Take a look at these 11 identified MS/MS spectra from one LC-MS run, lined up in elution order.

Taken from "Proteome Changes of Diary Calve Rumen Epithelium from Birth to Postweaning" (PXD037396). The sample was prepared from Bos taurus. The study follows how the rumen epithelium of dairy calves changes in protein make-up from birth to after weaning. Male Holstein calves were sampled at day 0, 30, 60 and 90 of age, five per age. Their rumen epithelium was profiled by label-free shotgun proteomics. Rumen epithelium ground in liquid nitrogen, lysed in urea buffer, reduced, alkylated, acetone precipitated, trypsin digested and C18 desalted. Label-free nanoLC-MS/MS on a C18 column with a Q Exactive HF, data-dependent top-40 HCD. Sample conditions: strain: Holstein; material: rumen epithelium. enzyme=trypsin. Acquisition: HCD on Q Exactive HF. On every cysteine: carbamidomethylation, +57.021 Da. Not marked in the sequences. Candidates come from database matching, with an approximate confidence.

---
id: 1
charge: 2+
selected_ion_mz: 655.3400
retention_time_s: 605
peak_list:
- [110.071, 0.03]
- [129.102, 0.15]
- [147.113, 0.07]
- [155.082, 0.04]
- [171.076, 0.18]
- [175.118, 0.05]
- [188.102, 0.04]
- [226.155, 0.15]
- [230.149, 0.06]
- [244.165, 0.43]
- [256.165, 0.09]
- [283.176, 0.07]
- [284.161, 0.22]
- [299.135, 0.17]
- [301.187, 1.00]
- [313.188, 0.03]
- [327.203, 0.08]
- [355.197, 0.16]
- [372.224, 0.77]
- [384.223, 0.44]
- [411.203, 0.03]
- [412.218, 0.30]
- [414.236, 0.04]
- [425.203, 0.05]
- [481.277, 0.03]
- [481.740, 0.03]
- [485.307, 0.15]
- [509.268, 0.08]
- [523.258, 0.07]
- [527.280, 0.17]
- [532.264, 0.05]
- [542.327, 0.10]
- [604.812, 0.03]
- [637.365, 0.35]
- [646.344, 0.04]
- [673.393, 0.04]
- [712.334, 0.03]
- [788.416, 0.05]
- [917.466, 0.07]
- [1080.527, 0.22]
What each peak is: 1080.527: y8 | 917.466: y7 | 230.149: b2 | 788.416: y6 | 175.118: y1 | 673.393: y5 | 604.812: y9^2+
Putative IDs:
#1 TKYEDEIQKR	90%
Precursor error: -1.5 ppm

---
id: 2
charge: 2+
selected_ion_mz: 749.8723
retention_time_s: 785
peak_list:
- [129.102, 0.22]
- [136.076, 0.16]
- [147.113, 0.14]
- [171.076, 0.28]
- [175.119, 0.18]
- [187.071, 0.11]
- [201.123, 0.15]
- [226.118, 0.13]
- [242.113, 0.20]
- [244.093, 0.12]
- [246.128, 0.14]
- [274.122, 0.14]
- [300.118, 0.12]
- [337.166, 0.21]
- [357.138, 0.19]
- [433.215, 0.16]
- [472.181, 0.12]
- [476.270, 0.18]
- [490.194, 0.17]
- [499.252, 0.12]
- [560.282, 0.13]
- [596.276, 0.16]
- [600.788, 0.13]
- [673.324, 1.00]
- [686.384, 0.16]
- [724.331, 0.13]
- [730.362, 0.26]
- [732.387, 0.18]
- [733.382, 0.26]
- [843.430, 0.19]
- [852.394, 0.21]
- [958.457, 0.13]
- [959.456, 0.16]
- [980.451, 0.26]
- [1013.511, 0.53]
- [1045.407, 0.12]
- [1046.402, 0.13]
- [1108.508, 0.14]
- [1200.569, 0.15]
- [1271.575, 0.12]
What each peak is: 1013.511: y9 | 730.362: y6 | 129.102: y1-H2O | 147.113: y1 | 244.093: b3
Putative IDs:
#1 GGENKPSVPEEEVK	90%
Precursor error: -0.7 ppm

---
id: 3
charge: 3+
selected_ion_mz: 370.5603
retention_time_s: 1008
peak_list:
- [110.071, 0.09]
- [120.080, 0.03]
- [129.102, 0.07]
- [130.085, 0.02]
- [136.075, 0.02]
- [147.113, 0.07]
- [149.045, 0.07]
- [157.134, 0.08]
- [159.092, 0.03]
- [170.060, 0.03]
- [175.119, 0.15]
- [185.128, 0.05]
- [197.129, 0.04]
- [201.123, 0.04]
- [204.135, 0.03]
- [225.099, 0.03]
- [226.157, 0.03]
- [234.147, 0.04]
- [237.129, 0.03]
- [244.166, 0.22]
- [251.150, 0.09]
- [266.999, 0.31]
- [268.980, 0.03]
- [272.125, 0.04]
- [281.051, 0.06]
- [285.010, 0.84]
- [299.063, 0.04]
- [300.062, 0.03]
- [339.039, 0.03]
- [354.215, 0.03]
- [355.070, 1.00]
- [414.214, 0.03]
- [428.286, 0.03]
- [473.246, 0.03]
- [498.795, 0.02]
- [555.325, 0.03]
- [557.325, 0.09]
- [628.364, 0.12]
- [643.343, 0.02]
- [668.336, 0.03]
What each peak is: 147.113: y1 | 129.102: y1-H2O | 197.129: b2-H2O | 204.135: y2 | 354.215: b3-NH3 | 130.085: y1-NH3 | 498.795: y9^2+
Putative IDs:
#1 ITRPLPEVGK	90%
Precursor error: -1.2 ppm

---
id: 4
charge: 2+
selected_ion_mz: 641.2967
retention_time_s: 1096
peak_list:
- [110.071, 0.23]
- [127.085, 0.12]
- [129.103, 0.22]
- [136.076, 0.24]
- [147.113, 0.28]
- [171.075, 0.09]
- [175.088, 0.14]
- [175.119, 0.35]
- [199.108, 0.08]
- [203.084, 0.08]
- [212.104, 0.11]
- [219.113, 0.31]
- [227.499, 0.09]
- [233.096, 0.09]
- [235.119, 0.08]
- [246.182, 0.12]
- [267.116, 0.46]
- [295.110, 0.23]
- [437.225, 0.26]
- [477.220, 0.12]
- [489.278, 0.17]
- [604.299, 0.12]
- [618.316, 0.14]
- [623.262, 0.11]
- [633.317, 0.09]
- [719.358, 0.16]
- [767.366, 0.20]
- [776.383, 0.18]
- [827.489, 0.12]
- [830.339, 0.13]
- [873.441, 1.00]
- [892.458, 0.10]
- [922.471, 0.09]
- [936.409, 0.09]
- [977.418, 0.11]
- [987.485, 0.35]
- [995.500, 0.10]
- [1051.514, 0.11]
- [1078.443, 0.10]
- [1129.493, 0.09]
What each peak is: 873.441: y9 | 267.116: a2 | 175.119: y1 | 987.485: y10 | 437.225: y9^2+ | 136.076: imm Y | 295.110: b2 | 776.383: y8 | 489.278: y5 | 719.358: y7 | 618.316: y6 | 212.104: internal NP
Putative IDs:
#1 YMNPGTEAVSGR	99%
Precursor error: -2.4 ppm

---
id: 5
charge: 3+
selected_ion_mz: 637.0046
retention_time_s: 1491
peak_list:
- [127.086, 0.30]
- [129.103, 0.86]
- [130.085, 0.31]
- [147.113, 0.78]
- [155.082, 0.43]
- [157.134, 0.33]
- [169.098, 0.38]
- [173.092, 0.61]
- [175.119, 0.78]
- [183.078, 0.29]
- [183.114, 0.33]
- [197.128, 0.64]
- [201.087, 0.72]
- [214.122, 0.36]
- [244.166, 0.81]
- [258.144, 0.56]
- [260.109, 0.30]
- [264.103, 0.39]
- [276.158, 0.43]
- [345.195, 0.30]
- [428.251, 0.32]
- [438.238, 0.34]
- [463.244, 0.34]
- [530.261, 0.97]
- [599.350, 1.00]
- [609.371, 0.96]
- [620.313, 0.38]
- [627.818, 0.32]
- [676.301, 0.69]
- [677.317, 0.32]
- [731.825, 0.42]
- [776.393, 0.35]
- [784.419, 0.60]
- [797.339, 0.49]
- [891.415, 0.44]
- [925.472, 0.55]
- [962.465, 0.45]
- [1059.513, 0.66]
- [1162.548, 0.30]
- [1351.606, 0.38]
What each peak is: 599.350: y5 | 129.103: y1-H2O | 147.113: y1 | 784.419: b7 | 258.144: y2-NH3 | 925.472: y8 | 463.244: y8^2+ | 627.818: y11^2+ | 130.085: y1-NH3
Putative IDs:
#1 KVGELQELSPNDPQVQK	90%
Precursor error: -1.7 ppm

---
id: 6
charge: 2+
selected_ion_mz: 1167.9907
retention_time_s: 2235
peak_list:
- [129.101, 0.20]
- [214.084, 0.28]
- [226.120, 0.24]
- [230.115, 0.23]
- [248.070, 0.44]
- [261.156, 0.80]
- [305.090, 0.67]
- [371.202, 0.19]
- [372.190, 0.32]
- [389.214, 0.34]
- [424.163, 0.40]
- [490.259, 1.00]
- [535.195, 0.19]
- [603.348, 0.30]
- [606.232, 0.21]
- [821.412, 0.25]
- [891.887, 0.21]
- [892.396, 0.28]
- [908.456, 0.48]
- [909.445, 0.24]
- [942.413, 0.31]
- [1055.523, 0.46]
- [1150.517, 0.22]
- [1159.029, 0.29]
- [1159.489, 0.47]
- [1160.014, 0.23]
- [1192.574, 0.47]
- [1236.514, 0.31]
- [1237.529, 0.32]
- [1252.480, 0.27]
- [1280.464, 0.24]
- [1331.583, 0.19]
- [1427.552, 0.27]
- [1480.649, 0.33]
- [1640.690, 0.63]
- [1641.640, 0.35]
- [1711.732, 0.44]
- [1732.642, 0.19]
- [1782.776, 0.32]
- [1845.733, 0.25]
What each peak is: 490.259: y4 | 261.156: y2 | 305.090: b3 | 1640.690: y13 | 908.456: y8 | 1159.489: parent-NH3^2+ | 1192.574: y10 | 1055.523: y9 | 248.070: b2 | 1711.732: y14 | 389.214: y3 | 1480.649: y12 | 372.190: y3-NH3 | 1782.776: y15 | 942.413: y16^2+ | 603.348: y5 | 892.396: y15^2+ isotope | 1427.552: b12 | 821.412: y7 | 1845.733: b16 | 1280.464: b11 | 230.115: internal TQ | 891.887: y15^2+ | 606.232: b6-H2O | 129.101: y1-H2O | 1732.642: b15 | 535.195: b5-H2O | 371.202: y3-H2O
Putative IDs:
#1 SCGFTAACCQHFSSMLTQNK	99%
Precursor error: +0.8 ppm

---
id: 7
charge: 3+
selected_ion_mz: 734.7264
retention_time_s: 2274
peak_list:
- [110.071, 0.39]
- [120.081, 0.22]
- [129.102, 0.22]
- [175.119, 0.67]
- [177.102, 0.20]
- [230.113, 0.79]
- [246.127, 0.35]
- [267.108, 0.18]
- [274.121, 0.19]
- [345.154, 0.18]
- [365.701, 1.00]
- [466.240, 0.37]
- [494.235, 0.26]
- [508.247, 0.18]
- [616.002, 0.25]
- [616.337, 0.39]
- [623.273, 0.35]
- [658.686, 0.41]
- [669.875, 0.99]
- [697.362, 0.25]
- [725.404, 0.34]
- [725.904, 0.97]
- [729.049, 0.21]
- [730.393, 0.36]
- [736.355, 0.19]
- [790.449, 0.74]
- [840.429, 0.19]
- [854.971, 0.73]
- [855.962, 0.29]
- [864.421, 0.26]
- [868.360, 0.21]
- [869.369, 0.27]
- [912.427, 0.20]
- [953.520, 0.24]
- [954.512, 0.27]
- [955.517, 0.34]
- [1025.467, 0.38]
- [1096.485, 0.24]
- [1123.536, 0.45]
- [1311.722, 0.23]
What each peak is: 365.701: y6^2+ | 669.875: y12^2+ | 790.449: y14^2+ | 854.971: y15^2+ | 175.119: y1 | 658.686: y18^3+ | 110.071: imm H | 466.240: a5 | 730.393: y6 | 623.273: b6 | 494.235: b5 | 864.421: b8 | 729.049: parent-NH3^3+ | 736.355: b7 | 267.108: internal HE | 508.247: internal HELQ
Putative IDs:
#1 LDAGHELQPLAIVDQRPSSR	90%
Precursor error: +0.9 ppm

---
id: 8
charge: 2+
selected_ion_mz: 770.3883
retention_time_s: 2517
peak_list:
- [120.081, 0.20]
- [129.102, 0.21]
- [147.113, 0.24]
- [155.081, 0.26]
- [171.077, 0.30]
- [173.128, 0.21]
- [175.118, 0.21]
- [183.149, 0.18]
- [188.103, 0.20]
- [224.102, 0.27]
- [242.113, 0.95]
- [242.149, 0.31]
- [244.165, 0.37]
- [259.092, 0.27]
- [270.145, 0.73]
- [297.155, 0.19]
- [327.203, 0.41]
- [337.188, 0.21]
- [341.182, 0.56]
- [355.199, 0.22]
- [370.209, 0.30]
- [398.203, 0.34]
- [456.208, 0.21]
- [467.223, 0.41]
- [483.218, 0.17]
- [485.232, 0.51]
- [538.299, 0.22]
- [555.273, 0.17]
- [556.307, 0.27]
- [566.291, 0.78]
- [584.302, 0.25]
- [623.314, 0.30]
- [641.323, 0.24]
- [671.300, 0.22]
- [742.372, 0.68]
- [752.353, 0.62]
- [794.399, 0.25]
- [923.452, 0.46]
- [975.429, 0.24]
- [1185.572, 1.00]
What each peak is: 1185.572: y10 | 242.113: b3 | 327.203: a4 | 244.165: y2 | 224.102: b3-H2O | 155.081: b2 | 975.429: y8 | 641.323: y11-NH3^2+ | 147.113: y1 | 355.199: b4 | 129.102: y1-H2O | 337.188: b4-H2O
Putative IDs:
#1 PGSLPLNAEACWPK	90%
Precursor error: +4.5 ppm

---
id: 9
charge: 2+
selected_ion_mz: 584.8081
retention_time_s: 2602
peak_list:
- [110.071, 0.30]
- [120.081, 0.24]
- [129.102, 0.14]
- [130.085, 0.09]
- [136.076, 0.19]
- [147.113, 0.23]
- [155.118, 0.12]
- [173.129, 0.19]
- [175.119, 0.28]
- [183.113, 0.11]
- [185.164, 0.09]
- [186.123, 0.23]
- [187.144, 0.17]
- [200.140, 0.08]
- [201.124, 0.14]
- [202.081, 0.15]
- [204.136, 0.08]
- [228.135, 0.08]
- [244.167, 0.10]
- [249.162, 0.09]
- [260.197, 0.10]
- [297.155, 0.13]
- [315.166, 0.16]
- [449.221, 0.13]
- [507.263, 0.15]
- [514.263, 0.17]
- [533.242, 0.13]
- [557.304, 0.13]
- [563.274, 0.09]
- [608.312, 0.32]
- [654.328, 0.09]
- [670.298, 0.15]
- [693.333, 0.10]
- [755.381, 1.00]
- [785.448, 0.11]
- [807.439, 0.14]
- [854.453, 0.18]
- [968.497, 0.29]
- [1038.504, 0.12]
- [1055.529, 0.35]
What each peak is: 755.381: y6 | 1055.529: y9 | 608.312: y5 | 968.497: y8 | 175.119: y1 | 120.081: imm F | 173.129: a2 | 854.453: y7 | 315.166: b3 | 202.081: internal SN | 507.263: y4 | 201.124: b2 | 297.155: b3-H2O | 1038.504: y9-NH3 | 183.113: b2-H2O
Putative IDs:
#1 ISNVFTNAFR	99%
Precursor error: -1.7 ppm

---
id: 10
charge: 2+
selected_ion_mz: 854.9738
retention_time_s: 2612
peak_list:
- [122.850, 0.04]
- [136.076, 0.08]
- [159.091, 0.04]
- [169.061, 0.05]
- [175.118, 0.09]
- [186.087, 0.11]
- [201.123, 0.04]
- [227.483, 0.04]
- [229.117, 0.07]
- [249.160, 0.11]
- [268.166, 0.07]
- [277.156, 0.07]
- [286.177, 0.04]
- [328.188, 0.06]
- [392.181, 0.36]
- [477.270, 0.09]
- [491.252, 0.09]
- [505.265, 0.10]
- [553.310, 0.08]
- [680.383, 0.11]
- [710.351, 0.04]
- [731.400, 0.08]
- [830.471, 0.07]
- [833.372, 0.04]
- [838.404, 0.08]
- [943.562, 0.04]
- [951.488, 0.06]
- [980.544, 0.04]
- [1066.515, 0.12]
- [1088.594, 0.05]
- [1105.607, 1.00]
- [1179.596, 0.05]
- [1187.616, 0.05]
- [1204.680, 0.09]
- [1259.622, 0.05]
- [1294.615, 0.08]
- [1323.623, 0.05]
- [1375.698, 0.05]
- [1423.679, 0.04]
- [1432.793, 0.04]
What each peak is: 1105.607: y10 | 392.181: b3 | 680.383: y6 | 249.160: a2 | 505.265: b4 | 1204.680: y11 | 477.270: a4 | 175.118: y1 | 553.310: y10^2+ | 136.076: imm Y | 229.117: internal ID | 277.156: b2 | 328.188: internal DLV | 1088.594: y10-NH3 | 1432.793: y13 | 201.123: internal VT
Putative IDs:
#1 YIDLVPTNLPHAVTR	90%
Precursor error: +1.3 ppm
Likely also present: GQFSTDELVAEVEKR, charge 2, m/z 854.43; its peaks: 186.087: b2 | 731.400: y6 | 830.471: y7 | 943.562: y8 | 1375.698: y12

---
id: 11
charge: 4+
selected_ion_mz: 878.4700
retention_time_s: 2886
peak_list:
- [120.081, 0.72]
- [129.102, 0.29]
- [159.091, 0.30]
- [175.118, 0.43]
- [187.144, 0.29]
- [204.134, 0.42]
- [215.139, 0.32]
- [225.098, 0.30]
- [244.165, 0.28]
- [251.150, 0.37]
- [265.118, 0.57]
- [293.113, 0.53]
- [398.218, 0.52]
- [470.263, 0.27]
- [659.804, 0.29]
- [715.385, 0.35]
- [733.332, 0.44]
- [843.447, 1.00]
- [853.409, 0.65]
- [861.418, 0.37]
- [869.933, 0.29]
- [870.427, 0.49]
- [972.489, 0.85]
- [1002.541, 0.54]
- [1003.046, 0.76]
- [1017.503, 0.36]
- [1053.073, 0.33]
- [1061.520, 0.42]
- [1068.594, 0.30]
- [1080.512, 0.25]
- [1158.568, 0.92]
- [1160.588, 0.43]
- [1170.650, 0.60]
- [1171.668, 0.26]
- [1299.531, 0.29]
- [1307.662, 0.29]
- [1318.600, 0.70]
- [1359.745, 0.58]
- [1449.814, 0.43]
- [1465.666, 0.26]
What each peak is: 1003.046: y17^2+ isotope | 120.081: imm F | 1002.541: y17^2+ | 1160.588: b11 | 1449.814: y12 | 1061.520: b10 | 1053.073: y18^2+ | 215.139: b2 | 159.091: imm W | 1307.662: b12 | 129.102: y1-H2O | 187.144: a2 | 244.165: y2 | 470.263: y4
Putative IDs:
#1 TILPHDPTADVFVTPAEEKPVEIQWVKPEPK	90%
Precursor error: +1.8 ppm